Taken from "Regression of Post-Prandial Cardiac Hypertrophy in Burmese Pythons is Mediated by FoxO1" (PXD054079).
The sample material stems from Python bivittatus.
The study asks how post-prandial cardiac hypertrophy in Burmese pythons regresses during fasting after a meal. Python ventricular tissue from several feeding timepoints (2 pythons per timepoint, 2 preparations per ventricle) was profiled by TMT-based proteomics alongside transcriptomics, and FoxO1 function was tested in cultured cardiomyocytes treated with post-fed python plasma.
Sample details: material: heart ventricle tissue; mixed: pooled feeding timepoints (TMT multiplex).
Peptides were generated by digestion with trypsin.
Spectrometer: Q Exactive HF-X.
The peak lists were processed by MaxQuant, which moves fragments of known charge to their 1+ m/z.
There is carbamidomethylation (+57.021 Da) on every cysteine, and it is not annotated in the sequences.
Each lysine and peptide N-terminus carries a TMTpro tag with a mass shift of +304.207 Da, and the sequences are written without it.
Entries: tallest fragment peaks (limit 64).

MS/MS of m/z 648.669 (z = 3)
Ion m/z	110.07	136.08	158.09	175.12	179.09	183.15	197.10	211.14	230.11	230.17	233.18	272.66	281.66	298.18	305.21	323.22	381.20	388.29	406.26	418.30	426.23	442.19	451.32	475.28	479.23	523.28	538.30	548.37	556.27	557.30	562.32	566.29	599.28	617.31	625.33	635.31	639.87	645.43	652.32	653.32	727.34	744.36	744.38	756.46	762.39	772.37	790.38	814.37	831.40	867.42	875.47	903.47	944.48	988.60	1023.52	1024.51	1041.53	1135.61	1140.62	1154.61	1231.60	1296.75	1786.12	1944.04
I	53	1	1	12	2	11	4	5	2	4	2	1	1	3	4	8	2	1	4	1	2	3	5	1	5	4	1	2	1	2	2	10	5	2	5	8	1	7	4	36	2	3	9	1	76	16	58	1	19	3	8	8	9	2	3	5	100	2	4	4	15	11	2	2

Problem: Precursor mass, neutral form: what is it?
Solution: 1942.985 Da, from (m/z − 1.00728) × 3.

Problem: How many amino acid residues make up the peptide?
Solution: The peptide has 14 residues.

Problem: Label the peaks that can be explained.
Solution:
1041.53 y9
762.39 a4
790.38 b4
110.07 imm. H
653.32 b3
831.40 y7
772.37 b4-H2O
175.12 y1
183.15 IP-CO internal
566.29 b2
944.48 y8
875.47 a5
635.31 b3-H2O
903.47 b5
211.14 IP internal
599.28 y5-NH3
625.33 a3
1024.51 y9-NH3
406.26 b1
305.21 cleaved tag
1154.61 y10
523.28 PLSQP internal
1023.52 y9-H2O
298.18 PLS internal
744.36 y6
442.19 PTQD internal
426.23 PLSQ internal
727.34 y6-NH3
557.30 b7 2+
230.11 TQ internal
538.30 a2
158.09 y1-NH3
814.37 y7-NH3

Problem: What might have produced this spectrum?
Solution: TCSHIPLSQPTQDR [very high]

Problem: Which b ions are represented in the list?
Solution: b1, b2, b3, b4, b5 and b7.

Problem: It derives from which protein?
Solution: Glutathione peroxidase (GPX3, A0A9F2NHD4), residues 84 to 97.

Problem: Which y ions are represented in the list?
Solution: y1, y6, y7, y8, y9 and y10.